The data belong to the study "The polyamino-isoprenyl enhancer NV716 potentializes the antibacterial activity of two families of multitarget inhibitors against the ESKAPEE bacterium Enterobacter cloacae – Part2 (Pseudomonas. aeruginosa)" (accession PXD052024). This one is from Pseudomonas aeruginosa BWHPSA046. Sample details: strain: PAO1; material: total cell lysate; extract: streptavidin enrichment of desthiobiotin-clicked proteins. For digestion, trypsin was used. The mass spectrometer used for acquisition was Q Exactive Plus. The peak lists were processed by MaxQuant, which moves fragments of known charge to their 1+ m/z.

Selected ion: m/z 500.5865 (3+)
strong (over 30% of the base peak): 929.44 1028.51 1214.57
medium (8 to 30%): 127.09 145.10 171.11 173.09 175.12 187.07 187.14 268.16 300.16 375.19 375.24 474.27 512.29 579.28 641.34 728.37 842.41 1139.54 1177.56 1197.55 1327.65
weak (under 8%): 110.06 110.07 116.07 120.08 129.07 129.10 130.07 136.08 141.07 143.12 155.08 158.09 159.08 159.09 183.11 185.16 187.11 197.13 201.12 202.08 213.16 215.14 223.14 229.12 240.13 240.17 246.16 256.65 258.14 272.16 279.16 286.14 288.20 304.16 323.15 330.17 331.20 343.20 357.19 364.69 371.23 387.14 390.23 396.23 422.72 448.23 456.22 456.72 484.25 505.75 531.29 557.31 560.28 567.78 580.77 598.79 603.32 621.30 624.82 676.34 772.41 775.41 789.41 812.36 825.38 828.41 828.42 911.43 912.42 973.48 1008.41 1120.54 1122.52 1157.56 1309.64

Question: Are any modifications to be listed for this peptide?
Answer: Negative.

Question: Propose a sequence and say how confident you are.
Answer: {"ATLGEVSNSEHSLR": 0.99}

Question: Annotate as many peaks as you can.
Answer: 175.12 y1+, 288.20 y2+, 375.24 y3+, 512.29 y4+, 256.65 y4++, 641.34 y5+, 728.37 y6+, 364.69 y6++, 842.41 y7+, 929.44 y8+, 1028.51 y9+, 1157.56 y10+, 579.28 y10++, 1214.57 y11+, 1327.65 y12+, 173.09 b2+, 343.20 b4+, 158.09 y1-NH3+, 825.38 y7-NH3+, 911.43 y8-H2O+, 912.42 y8-NH3+, 456.22 y8-H2O++, 456.72 y8-NH3++, 505.75 y9-H2O++, 1139.54 y10-H2O+, 1197.55 y11-NH3+, 598.79 y11-H2O++, 1309.64 y12-H2O+, 155.08 b2-H2O+, 268.16 b3-H2O+, 145.10 a2+, 143.12 internal LG-CO, 159.08 internal GE-CO, 171.11 internal LG, 183.11 internal SL-H2O, 187.07 internal GE, 187.11 internal VS, 187.14 internal TL-CO, 197.13 internal TL-H2O, 201.12 internal SL, 202.08 internal SN, 215.14 internal TL, 229.12 internal EV, 272.16 internal TLG, 286.14 internal GEV, 300.16 internal LGE, 110.07 imm H

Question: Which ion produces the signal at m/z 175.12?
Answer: The signal at m/z 175.12 corresponds to y1+, namely the last residue (R), charge 1+.

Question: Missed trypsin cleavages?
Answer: Missed cleavages: none.

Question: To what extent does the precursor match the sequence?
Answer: The mass error is +0.1 ppm, as the calculated m/z is 500.5865.